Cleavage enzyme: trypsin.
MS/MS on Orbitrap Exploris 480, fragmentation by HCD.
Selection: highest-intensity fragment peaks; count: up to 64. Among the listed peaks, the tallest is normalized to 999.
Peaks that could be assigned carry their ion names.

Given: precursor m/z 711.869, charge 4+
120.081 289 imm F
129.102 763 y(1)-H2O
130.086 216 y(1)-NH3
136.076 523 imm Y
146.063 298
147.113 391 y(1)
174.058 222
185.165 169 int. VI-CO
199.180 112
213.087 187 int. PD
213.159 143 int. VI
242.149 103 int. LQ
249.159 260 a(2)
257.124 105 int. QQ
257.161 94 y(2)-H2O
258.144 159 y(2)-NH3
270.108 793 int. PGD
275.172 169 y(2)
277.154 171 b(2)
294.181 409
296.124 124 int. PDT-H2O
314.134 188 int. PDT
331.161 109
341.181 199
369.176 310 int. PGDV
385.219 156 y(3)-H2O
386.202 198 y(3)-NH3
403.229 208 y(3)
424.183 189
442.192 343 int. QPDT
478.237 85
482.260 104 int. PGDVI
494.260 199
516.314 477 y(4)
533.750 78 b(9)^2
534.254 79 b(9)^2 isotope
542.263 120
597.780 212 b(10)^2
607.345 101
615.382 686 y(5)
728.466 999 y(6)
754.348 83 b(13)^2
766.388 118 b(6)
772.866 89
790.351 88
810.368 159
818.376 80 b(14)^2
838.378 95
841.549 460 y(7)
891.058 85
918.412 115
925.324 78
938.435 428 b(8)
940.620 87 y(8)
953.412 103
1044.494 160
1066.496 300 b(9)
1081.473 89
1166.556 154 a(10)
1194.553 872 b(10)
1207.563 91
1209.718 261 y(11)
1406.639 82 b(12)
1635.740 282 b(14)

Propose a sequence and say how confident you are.
1. IYFRGEGDQQPDTQPGDVIIVLQQK - very high

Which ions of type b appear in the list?
b2, b6, b8, b9, b10, b12, b13 and b14.

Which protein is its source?
DnaJ homolog subfamily A member 2-like (LOC113501015, A0A7E5WAV9), residues 225 to 249.

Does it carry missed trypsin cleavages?
Yes: after R4 (1 in all).